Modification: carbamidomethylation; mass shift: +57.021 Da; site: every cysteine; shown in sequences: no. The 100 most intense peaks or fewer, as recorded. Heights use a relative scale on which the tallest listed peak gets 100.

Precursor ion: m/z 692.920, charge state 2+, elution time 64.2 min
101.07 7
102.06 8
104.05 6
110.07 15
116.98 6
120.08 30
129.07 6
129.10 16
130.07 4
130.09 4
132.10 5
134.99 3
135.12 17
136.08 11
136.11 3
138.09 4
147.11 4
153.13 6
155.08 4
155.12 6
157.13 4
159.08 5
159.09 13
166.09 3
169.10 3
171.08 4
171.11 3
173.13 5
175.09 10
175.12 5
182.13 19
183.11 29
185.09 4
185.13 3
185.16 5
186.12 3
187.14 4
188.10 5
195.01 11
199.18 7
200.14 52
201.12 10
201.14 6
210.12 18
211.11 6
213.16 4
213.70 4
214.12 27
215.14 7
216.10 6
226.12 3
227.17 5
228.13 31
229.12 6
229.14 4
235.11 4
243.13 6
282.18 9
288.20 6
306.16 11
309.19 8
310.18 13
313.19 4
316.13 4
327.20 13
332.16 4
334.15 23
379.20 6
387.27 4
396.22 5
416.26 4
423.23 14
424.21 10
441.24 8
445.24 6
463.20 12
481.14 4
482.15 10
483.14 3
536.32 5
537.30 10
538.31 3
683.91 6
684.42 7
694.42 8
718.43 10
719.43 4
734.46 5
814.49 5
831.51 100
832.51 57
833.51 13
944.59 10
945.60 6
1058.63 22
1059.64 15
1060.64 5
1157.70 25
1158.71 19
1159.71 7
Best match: QVVNIPSFIVRL
Confidence in the match: very high, 99%
Mods: none | Molecular formula: C65H109N17O16 | Backbone bonds with an ion: 8 of 11 | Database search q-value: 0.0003 | Measured neutral mass: 1383.825 Da | Specificity: one end was not made by the enzyme
Peak identities: {"101.07": "a1", "120.08": "immonium F", "132.10": "y1", "185.09": "PS internal", "185.16": "IV-CO internal", "186.12": "VN-CO internal", "200.14": "a2", "201.14": "a2 iso1", "210.12": "b2-H2O", "211.11": "b2-NH3", "213.16": "IV internal", "214.12": "VN internal", "228.13": "b2", "229.14": "b2 iso1", "235.11": "SF internal", "288.20": "y2", "309.19": "b3-H2O", "310.18": "b3-NH3", "313.19": "VVN internal", "327.20": "b3", "332.16": "PSF internal", "387.27": "y3", "416.26": "y7(2+)", "423.23": "b4-H2O", "424.21": "b4-NH3", "441.24": "b4", "445.24": "IPSF internal", "536.32": "b5-H2O", "537.30": "b5-NH3", "538.31": "b5-NH3 iso1", "683.91": "parent-H2O(2+)", "684.42": "parent-H2O(2+) iso1", "734.46": "y6", "831.51": "y7", "832.51": "y7 iso1", "833.51": "y7 iso2", "944.59": "y8", "945.60": "y8 iso1", "1058.63": "y9", "1059.64": "y9 iso1", "1060.64": "y9 iso2", "1157.70": "y10", "1158.71": "y10 iso1", "1159.71": "y10 iso2"}

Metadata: Species of origin: Mus musculus. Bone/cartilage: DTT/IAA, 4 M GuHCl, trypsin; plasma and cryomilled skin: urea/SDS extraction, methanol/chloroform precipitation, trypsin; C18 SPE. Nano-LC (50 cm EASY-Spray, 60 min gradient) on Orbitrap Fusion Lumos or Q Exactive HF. Digest: trypsin. Fragmentation type: HCD.